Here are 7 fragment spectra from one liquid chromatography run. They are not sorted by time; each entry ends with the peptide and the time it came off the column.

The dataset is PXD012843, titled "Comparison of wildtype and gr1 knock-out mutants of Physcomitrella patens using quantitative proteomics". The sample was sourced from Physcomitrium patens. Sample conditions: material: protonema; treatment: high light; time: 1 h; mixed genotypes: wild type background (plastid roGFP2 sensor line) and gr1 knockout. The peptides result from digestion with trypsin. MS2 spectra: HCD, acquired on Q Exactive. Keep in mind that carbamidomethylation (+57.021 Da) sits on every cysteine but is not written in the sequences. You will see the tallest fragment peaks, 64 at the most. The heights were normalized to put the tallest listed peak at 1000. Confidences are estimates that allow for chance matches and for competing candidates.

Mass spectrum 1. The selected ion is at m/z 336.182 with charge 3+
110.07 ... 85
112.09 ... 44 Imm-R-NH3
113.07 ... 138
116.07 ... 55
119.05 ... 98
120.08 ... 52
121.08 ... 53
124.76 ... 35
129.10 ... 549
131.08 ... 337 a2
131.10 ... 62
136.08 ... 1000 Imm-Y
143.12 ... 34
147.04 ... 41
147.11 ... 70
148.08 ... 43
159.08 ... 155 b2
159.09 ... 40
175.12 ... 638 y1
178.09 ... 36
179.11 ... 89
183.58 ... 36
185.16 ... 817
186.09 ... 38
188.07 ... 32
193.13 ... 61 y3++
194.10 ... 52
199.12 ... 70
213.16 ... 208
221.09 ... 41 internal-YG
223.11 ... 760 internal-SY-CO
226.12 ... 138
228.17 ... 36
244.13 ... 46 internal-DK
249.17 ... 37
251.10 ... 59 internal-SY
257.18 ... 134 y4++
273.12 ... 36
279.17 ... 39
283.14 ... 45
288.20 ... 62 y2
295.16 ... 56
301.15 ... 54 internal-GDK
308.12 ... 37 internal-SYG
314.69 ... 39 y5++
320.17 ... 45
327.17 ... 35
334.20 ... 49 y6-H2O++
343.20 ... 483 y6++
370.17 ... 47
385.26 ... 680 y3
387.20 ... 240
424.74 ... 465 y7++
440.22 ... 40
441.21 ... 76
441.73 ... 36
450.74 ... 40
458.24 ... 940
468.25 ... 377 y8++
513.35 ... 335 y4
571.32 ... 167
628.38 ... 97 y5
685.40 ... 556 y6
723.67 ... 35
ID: ASYGDKPLR, 99%
Retention time: 33.9 min

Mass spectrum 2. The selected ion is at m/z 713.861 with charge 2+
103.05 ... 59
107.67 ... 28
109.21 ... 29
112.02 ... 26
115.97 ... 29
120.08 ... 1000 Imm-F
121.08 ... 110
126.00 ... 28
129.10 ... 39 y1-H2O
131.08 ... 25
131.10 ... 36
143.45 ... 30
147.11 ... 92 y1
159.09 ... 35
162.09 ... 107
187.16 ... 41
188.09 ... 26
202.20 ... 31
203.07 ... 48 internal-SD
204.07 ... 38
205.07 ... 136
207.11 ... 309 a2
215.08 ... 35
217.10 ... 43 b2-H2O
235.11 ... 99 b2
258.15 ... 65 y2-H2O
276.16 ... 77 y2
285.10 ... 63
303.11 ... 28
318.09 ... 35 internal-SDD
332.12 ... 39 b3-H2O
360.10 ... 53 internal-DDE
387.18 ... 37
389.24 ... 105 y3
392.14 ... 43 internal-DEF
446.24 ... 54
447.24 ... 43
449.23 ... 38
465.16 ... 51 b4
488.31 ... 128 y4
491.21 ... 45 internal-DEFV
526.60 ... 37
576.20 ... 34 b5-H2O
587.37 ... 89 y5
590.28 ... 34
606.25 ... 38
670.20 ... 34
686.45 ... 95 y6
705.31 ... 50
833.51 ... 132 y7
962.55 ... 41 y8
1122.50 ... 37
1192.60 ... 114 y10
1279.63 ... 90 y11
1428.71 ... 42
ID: FSDDEFVVVLEK, 99%
Retention time: 157.6 min

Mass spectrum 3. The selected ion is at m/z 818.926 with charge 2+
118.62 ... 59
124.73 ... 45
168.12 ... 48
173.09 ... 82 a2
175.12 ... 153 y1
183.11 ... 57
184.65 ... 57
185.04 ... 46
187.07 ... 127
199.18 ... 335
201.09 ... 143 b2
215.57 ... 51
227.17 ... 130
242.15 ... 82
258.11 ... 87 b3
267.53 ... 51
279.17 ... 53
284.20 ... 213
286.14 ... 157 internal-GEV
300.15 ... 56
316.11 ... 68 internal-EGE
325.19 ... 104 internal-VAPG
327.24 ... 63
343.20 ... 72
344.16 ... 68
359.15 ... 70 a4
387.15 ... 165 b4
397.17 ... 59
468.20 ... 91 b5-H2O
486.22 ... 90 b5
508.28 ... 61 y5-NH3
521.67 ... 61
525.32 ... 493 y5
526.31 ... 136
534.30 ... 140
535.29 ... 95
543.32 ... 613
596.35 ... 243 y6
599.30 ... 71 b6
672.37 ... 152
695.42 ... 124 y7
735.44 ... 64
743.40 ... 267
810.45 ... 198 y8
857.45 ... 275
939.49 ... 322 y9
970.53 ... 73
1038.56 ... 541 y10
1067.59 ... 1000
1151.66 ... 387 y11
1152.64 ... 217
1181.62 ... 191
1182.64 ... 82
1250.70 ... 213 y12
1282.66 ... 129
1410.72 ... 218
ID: AEGEVIVEDVAPGPVR, 90%
Retention time: 131.5 min

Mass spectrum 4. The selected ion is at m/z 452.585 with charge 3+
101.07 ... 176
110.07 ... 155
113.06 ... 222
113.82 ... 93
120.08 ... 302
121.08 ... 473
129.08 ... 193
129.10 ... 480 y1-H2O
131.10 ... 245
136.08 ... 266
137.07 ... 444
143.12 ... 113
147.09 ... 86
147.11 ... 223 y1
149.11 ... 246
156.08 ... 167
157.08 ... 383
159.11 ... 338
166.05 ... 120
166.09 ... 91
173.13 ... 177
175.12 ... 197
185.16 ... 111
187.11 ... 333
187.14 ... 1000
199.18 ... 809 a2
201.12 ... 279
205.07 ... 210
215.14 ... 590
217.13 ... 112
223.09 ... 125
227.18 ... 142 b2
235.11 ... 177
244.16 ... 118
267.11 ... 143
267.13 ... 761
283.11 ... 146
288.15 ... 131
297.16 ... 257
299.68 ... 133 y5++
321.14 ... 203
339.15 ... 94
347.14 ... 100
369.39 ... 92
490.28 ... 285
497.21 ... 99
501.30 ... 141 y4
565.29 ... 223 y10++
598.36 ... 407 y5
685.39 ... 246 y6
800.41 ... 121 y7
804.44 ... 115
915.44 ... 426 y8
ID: LITLDDSPPEKK, 99%
Retention time: 78.6 min

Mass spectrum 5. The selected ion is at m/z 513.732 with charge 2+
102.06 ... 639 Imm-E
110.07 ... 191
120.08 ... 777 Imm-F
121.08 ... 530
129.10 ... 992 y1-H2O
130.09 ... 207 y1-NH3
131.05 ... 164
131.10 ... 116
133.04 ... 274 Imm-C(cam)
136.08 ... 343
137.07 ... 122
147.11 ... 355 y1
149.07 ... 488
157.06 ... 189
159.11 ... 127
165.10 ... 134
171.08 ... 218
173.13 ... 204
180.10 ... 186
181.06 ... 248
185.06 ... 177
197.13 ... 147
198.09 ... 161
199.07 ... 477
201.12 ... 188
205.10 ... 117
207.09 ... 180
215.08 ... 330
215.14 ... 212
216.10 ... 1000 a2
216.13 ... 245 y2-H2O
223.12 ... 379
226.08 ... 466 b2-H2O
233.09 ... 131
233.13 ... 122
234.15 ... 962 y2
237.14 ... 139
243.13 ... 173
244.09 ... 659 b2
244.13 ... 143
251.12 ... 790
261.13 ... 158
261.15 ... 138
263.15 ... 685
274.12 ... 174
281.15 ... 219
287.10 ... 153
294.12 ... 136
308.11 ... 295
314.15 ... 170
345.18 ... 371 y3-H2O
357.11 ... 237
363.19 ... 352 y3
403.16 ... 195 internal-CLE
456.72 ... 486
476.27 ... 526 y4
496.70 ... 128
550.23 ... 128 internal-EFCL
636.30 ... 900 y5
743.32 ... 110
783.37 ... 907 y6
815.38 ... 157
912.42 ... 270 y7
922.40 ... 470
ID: NEFCLESK, 99%
Retention time: 75.6 min

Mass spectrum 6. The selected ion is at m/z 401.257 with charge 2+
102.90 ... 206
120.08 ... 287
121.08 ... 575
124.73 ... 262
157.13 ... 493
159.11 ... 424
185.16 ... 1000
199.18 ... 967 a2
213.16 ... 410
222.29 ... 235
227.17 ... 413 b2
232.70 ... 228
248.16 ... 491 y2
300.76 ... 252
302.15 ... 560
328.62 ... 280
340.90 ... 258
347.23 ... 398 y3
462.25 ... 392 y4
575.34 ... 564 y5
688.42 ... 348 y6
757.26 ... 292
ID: ILIDVTK, 99%
Retention time: 100.7 min

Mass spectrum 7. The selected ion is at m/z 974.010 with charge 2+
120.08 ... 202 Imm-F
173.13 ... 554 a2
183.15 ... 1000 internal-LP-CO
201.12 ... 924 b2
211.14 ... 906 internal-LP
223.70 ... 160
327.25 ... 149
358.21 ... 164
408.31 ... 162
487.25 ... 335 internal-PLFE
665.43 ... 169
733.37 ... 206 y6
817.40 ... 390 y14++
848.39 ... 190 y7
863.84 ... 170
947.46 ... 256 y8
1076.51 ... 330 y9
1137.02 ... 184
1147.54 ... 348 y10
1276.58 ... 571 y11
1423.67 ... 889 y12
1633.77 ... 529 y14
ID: SILPLFEAEVDTENELK, 90%
Retention time: 174.9 min